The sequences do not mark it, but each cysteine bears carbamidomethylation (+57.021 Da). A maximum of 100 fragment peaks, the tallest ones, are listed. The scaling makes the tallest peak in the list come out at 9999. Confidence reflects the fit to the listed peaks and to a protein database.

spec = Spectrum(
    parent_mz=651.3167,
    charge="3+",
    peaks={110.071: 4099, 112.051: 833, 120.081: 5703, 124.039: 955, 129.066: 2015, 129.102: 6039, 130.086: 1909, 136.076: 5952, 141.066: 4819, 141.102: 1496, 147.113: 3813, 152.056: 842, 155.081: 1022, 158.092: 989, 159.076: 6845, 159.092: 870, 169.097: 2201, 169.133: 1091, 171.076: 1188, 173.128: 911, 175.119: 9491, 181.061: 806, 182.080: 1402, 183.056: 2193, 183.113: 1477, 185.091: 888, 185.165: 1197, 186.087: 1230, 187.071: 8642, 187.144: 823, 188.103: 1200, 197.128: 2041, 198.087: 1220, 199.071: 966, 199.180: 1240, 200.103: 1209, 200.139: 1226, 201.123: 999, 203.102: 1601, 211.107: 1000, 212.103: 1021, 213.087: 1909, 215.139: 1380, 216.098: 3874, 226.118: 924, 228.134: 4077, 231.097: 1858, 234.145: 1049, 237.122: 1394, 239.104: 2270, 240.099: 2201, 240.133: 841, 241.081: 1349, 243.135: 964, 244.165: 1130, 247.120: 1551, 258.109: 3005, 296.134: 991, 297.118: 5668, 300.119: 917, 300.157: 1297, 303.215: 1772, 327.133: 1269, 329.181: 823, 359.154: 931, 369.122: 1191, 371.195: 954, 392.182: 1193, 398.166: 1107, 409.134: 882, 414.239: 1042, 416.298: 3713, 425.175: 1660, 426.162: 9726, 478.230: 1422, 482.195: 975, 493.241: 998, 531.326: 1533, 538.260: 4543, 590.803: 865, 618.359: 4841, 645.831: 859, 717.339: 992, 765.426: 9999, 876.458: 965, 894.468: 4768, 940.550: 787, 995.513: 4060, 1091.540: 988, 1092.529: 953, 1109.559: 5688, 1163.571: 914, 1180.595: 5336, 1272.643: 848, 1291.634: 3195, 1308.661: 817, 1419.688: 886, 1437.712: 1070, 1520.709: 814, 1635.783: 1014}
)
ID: GELNTEQANTEFSDIKR
Confidence: high
Chemical formula: C81H130N24O32
Calculated mass: 1950.9283 Da
Share of listed intensity explained: 52%
Bonds covered: 14 of 16
From protein: Inhibitor of growth protein (LOC118271746, A0A2H1X217)
Taxon: Spodoptera frugiperda
Order taken from the database: G1-E2, N4-T5
Fragment matches: 120.081 = immonium F | 158.092 = y_1-NH3 | 159.076 = a_2 | 175.119 = y_1 | 186.087 = internal AN | 187.071 = b_2 | 188.103 = internal NT-CO | 198.087 = internal NT-H2O | 200.103 = internal QA | 200.139 = y_3-NH3 2+ | 203.102 = internal TE-CO | 213.087 = internal TE-H2O | 215.139 = internal EL-CO | 216.098 = internal NT | 228.134 = internal LN | 231.097 = internal TE | 240.099 = internal EQ-H2O | 243.135 = internal EL | 258.109 = internal EQ | 300.157 = b_3 | 303.215 = y_2 | 329.181 = internal LNT | 359.154 = internal TEQ | 416.298 = y_3 | 531.326 = y_4 | 590.803 = y_10 2+ | 618.359 = y_5 | 645.831 = y_11-H2O 2+ | 765.426 = y_6 | 876.458 = y_7-H2O | 894.468 = y_7 | 995.513 = y_8 | 1091.540 = y_9-H2O | 1092.529 = y_9-NH3 | 1109.559 = y_9 | 1163.571 = y_10-NH3 | 1180.595 = y_10 | 1291.634 = y_11-NH3 | 1308.661 = y_11 | 1419.688 = y_12-H2O | 1437.712 = y_12

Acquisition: Organisms in this study: Spodoptera frugiperda and Trichoplusia ni. Sample details: strain: Sf21; material: cells; extract: tryptic peptides, high pH reversed-phase prefractionated; method: MaxQuant Andromeda peak list, HCD FTMS. The digestion used trypsin. Note that fragments of known charge are reported as if singly charged.